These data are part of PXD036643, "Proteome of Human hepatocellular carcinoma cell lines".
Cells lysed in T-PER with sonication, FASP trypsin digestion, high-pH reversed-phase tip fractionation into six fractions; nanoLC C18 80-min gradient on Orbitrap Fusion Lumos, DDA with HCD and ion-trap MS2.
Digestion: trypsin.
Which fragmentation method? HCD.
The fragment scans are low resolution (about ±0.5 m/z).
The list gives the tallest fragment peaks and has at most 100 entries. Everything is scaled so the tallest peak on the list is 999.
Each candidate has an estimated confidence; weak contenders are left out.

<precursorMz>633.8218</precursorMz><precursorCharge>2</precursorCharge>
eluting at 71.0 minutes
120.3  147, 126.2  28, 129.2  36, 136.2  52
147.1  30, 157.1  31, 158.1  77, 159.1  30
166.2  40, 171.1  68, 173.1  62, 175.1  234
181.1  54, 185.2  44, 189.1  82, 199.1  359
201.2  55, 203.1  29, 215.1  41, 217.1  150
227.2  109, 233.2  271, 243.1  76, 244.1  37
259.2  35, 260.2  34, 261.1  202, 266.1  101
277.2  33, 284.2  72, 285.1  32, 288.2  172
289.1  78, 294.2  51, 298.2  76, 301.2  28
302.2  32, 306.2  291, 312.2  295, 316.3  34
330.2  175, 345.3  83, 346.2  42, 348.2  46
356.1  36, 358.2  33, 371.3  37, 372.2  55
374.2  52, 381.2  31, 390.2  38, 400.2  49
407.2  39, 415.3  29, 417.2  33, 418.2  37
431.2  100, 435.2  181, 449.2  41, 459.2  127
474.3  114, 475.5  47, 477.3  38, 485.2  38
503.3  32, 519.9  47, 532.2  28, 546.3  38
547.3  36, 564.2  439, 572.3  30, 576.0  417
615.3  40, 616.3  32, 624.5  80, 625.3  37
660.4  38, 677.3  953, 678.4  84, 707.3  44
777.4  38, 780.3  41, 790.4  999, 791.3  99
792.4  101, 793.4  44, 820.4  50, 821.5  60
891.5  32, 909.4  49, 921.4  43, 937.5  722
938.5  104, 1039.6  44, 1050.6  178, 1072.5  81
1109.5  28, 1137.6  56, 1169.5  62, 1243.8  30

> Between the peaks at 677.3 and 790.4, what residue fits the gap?
The gap comes to 113.1. The residue that fits is leucine or isoleucine (L/I), residue mass 113.1.

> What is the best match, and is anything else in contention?
ESLFLLEEMR 99%

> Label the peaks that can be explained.
175.1 (y1), 306.2 (y2), 435.2 (y3), 564.2 (y4), 677.3 (y5), 790.4 (y6), 937.5 (y7), 1050.6 (y8), 1137.6 (y9), 217.1 (b2), 330.2 (b3), 477.3 (b4), 157.1 (y1-18), 158.1 (y1-17), 288.2 (y2-18), 417.2 (y3-18), 418.2 (y3-17), 546.3 (y4-18), 660.4 (y5-17), 199.1 (b2-18), 312.2 (b3-18), 459.2 (b4-18), 572.3 (b5-18), 189.1 (a2), 302.2 (a3), 449.2 (a4), 678.4 (y5 iso1), 791.3 (y6 iso1), 938.5 (y7 iso1)

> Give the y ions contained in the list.
y1, y2, y3, y4, y5, y6, y7, y8 and y9.

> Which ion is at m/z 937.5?
The m/z 937.5 peak is y7, meaning the last 7 residues (FLLEEMR), charge 1+.

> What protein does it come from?
Unconventional myosin-Ie (MYO1E, Q12965), residues 682 to 691.